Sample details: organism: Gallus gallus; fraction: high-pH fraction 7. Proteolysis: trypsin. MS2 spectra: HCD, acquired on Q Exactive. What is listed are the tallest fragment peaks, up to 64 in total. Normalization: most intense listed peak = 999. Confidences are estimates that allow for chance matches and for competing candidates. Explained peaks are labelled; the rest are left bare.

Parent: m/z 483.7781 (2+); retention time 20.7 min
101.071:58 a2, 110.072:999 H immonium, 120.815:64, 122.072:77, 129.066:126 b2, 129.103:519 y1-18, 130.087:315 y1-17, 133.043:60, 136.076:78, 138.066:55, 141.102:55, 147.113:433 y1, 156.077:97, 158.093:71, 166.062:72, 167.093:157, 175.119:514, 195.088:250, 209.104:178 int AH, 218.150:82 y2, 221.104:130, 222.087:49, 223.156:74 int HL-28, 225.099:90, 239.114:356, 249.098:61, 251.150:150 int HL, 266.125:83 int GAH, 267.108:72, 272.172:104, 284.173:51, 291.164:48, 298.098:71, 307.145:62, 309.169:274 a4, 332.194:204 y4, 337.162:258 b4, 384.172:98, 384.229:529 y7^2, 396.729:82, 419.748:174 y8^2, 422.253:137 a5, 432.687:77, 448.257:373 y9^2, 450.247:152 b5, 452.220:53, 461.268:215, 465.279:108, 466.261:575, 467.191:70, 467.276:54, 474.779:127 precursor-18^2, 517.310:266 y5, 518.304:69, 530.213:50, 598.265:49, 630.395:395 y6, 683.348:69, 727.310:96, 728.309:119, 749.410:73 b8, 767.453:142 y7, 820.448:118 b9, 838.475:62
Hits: {"AGAHLK(cam)GGAK": 0.75, "something unlisted": 0.25}
Measured neutral mass: 965.542 Da